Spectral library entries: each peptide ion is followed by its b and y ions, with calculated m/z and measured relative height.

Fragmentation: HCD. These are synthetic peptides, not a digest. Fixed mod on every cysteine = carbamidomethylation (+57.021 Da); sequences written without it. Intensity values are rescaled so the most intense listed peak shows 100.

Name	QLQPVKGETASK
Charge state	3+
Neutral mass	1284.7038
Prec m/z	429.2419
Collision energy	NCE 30
147.113|25 [y1];234.145|29 [y2]
242.150|18 [b2];305.182|8 [y3]
360.698|20 [y7^2+];370.208|5 [b3]
406.230|17 [y4];410.232|8 [y8^2+]
458.759|100 [y9^2+];535.272|6 [y5]
592.294|73 [y6];720.389|72 [y7]
819.457|15 [y8];916.510|14 [y9]

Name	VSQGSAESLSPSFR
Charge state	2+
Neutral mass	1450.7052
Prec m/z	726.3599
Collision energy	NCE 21
175.119|6 [y1];187.108|6 [b2]
315.166|8 [b3];322.187|3 [y2]
372.188|14 [b4];409.219|4 [y3]
459.220|10 [b5];506.272|98 [y4]
530.257|15 [b6];569.280|2 [y11^2+]
593.304|100 [y5];633.310|90 [y12^2+]
659.299|22 [b7];676.826|40 [y13^2+]
706.388|30 [y6];746.332|11 [b8]
793.420|61 [y7];859.416|23 [b9]
922.463|49 [y8];946.448|24 [b10]
993.500|36 [y9];1080.532|20 [y10]
1137.553|53 [y11];1265.612|5 [y12]
1277.601|2 [b13];1352.644|2 [y13]

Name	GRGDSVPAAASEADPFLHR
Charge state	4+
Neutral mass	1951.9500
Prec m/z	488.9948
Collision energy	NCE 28
175.119|11 [y1];286.643|2 [b6^2+]
312.178|17 [y2];335.195|58 [y5^2+]
370.688|5 [b8^2+];386.178|11 [b4]
392.709|6 [y6^2+];406.206|7 [b9^2+]
425.262|18 [y3];428.227|6 [y7^2+]
461.233|44 [y13^3+];473.210|50 [b5]
492.749|4 [y8^2+];536.265|20 [y9^2+]
571.783|16 [y10^2+];572.279|100 [b6]
607.302|22 [y11^2+];642.820|16 [y12^2+]
669.383|77 [y5];691.347|35 [y13^2+]
740.369|11 [b8];784.410|15 [y6]
811.406|3 [b9];855.447|14 [y7]
882.443|1 [b10];984.490|7 [y8]
1071.522|11 [y9];1142.559|5 [y10]
1213.596|3 [y11];1284.633|1 [y12]

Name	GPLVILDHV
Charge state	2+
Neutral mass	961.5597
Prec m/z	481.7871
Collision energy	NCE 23
118.086|18 [y1];155.081|33 [b2]
255.145|11 [y2];268.166|53 [b3]
367.234|74 [b4];370.172|21 [y3]
423.248|7 [b8^2+];480.318|18 [b5]
483.256|50 [y4];593.402|7 [b6]
596.340|100 [y5];695.409|69 [y6]
808.493|26 [y7];845.488|11 [b8]

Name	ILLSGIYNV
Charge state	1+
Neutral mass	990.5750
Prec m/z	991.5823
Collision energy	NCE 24
227.175|5 [b2];232.129|5 [y2]
340.259|5 [b3];395.193|17 [y3]
427.292|4 [b4];484.313|83 [b5]
508.277|6 [y4];565.298|15 [y5]
597.397|100 [b6];652.330|38 [y6]
760.460|55 [b7];765.414|35 [y7]
874.503|36 [b8];878.498|2 [y8]

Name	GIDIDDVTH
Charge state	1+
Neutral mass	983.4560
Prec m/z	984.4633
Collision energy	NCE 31
156.077|78 [y1];257.124|100 [y2]
286.140|48 [b3];356.193|27 [y3]
471.220|31 [y4];514.251|12 [b5]
586.247|14 [y5];629.278|12 [b6]
699.331|24 [y6];728.346|15 [b7]

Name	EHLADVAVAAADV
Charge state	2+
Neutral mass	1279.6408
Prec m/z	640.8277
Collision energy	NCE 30
118.086|13 [y1];233.113|51 [y2]
267.109|6 [b2];304.150|13 [y3]
368.685|12 [b7^2+];375.187|7 [y4]
380.193|7 [b3];418.219|78 [b8^2+]
446.225|9 [y5];451.230|5 [b4]
453.738|100 [b9^2+];489.256|20 [b10^2+]
524.775|1 [b11^2+];566.257|8 [b5]
665.325|22 [b6];736.362|86 [b7]
835.431|68 [b8];906.468|40 [b9]
977.505|22 [b10];1048.542|9 [b11]
1163.569|5 [b12]